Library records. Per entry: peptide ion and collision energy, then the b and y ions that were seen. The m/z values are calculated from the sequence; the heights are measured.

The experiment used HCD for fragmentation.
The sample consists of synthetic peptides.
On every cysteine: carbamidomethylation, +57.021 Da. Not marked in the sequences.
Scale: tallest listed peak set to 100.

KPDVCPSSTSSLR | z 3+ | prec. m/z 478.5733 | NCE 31
175.119 18 y1
226.155 9 b2
231.637 3 y4++
288.203 4 y2
300.644 5 b5++
341.182 7 b3
375.235 21 y3
392.687 3 b7++
417.719 7 y8++
440.250 35 b4
462.267 58 y4
563.315 51 y5
600.281 100 b5
650.347 83 y6
737.379 24 y7
784.366 9 b7
834.432 17 y8
871.398 3 b8

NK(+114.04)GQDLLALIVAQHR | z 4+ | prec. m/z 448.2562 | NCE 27
175.119 8 y1
256.140 4 y4++
305.675 23 y5++
312.178 9 y2
329.151 9 b5++
340.882 4 y9+++
357.188 17 b2
362.217 39 y6++
385.693 5 b6++
418.759 39 y7++
440.236 15 y3
442.235 2 b7++
454.277 70 y8++
477.754 2 b8++
510.819 46 y9++
511.274 58 y4
542.268 3 b4
567.361 4 y10++
610.342 100 y5
624.875 6 y11++
657.295 56 b5
717.415 3 y13++
723.426 52 y6
770.379 50 b6
836.510 16 y7
883.463 4 b7
907.547 6 y8
954.500 4 b8

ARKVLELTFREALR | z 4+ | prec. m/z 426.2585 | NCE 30
175.119 10 y1
228.158 6 b4++
284.700 10 b5++
288.203 1 y2
322.696 1 y5++
349.221 6 b6++
356.240 19 b3
359.240 4 y3
396.230 13 y6++
405.763 3 b7++
446.754 60 y7++
448.598 1 b11+++
455.309 16 b4
472.277 1 b12+++
488.283 4 y4
503.296 87 y8++
567.817 100 y9++
624.359 34 y10++
673.893 3 y11++
697.436 7 b6

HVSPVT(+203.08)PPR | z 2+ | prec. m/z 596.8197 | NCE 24
237.135 89 b2
324.167 16 b3
369.224 5 y3
869.473 23 y6
956.505 100 y7
1055.573 10 y8

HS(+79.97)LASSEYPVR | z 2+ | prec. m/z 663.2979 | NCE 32
175.119 42 y1
305.065 53 b2
371.240 91 y3
418.149 8 b3
489.186 15 b4
534.303 63 y4
750.378 33 y6
792.292 6 b7
837.410 82 y7
908.447 100 y8
955.356 11 b8
1021.531 97 y9
1188.530 28 y10

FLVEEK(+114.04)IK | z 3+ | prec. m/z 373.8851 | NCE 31
147.113 68 y1
260.197 60 y2
261.160 98 b2
360.228 12 b3
502.335 37 y3
631.377 55 y4
760.420 100 y5
859.488 19 y6

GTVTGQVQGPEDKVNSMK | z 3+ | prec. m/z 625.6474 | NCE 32
147.113 16 y1
159.076 20 b2
258.145 5 b3
278.153 5 y2
359.193 7 b4
365.185 7 y3
479.228 12 y4
524.261 7 y9++
552.771 21 y10++
578.297 7 y5
616.801 23 y11++
666.335 32 y12++
706.392 7 y6
730.364 14 y13++
758.875 79 y14++
809.399 100 y15++
821.419 9 y7
858.933 25 y16++
1047.514 20 y9
1104.535 48 y10
1232.594 12 y11
1331.662 7 y12

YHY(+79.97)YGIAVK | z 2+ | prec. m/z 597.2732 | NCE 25
147.113 31 y1
246.181 16 y2
301.130 64 b2
317.218 16 y3
430.302 2 y4
439.168 2 b6++
474.686 4 b7++
487.324 5 y5
515.742 100 y8++
544.159 17 b3
650.387 17 y6
707.223 4 b4
764.244 6 b5
877.328 18 b6
893.417 82 y7
948.365 35 b7
1030.476 3 y8
1047.434 28 b8